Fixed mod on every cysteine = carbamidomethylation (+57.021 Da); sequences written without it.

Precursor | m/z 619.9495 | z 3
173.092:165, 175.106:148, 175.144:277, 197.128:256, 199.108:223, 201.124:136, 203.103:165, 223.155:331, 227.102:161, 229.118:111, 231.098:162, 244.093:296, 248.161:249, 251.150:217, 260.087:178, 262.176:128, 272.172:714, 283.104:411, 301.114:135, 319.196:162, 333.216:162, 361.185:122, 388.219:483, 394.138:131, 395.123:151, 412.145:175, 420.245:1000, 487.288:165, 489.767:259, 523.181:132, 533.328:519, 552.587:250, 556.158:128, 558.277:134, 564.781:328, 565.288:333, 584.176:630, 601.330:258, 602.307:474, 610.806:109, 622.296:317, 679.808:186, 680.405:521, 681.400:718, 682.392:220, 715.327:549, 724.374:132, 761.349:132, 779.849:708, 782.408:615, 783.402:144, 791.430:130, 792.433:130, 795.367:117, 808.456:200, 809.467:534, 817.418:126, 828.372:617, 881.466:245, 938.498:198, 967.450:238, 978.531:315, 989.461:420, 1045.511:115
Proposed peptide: TTPEADDWSNPSREPR 0.90
Theoretical neutral mass: 1856.8289 Da
Share of listed intensity explained: 24%
Bond coverage: 7 of 15
Observed mass: 1856.827 Da
Residues whose order the peaks leave open: W8-E14, P15-R16
Marked peaks:
y2	272.172
y9++	564.781
y10++	622.296
y11++	679.808
y12++	715.327
y13++	779.849
y14++	828.372
y14+++	552.587
b2	203.103
y6-NH3	724.374
a2	175.106
y9++ isotope	565.288

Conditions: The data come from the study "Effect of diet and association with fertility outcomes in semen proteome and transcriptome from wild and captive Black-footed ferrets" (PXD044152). The sample is from Mustela nigripes. Semen pellets lysed in RIPA buffer with protease/phosphatase inhibitors; S-Trap tryptic digestion; C18 nanoLC (60 min) on Orbitrap Exploris 480, data-dependent top-30 HCD acquisition; label-free quantification with MSFragger/IonQuant. Recorded for this sample: material: semen (pooled by diet group); method: C18 nanoLC 60 min, Orbitrap Exploris 480, data-dependent acquisition. Proteins were cut into peptides with trypsin.